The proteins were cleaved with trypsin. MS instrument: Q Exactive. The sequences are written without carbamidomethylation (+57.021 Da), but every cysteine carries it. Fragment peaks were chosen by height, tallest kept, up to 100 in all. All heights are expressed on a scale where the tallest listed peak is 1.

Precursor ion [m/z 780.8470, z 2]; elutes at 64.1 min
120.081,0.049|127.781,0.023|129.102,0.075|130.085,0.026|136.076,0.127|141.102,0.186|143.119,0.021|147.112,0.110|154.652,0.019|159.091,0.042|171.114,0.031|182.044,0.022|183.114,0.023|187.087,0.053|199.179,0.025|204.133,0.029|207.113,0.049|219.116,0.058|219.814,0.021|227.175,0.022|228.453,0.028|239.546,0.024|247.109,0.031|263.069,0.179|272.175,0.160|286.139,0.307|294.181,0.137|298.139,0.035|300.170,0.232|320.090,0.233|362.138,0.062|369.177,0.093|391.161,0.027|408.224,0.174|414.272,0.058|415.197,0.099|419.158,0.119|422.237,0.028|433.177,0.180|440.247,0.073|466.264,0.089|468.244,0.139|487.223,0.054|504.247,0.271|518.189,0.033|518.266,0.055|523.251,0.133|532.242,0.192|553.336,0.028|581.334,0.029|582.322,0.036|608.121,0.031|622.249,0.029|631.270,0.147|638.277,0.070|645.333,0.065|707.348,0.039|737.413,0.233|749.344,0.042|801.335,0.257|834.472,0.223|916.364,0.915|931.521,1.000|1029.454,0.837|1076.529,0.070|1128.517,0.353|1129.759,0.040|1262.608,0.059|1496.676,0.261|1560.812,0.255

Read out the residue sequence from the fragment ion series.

Neutral precursor mass: 1559.679 Da, from m/z 780.8470 at charge 2+.

y series, read from the C-terminus, beginning at water plus a proton (19.018):
y1 147.112: +128.094 = K
y2 294.181: +147.069 = F
y3 408.224: +114.043 = N
y4 523.251: +115.027 = D
y5 638.277: +115.026 = D
y6 801.335: +163.058 = Y
y7 916.364: +115.029 = D
y8 1029.454: +113.090 = L/I
y9 1128.517: +99.063 = V
Interval from the last y ion to the full peptide (MH+): 432.17 = an open gap

The b ladder begins at 1.007 (a proton) and is read from the N-terminus:
b2 171.114: +170.107 = possibly A + V, or G + L/I
b3 286.139: +115.025 = D
b4 433.177: +147.038 = M(+15.99)
b5 532.242: +99.065 = V
b6 645.333: +113.091 = L/I

So far the sequence reads [gap 170.107]DM[+15.9949]VLDYDDNFK, with masses in place of the unread parts. Each L may be isoleucine.

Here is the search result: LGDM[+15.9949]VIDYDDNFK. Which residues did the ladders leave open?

170.107 Da is LG, whose residues add up to 170.106.
Its calculated mass is 1559.681 Da, and the precursor gives 1559.679.

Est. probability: 99%
Interpreted peaks:
imm F	120.081
y1-H2O	129.102
y1-NH3	130.085
imm Y	136.076
a2	143.119
y1	147.112
b2	171.114
int(M[+15.9949]V-CO)	219.116
int(M[+15.9949]V)	247.109
int(DM[+15.9949])	263.069
b3	286.139
y2	294.181
int(GDM[+15.9949])	320.090
int(DM[+15.9949]V)	362.138
b4-CH4SO	369.177
y3	408.224
int(GDM[+15.9949]V)	419.158
b4	433.177
b5-CH4SO	468.244
a5	504.247
y4	523.251
b5	532.242
y5	638.277
b6	645.333
y6	801.335
y7	916.364
y8	1029.454
y9	1128.517
Looks chimeric with: LWDTDPPPPEPLGK [z=2] - y2 204.133, b2 300.170, y4 414.272, b3 415.197, b5 631.270, y7 737.413, y8 834.472, y9 931.521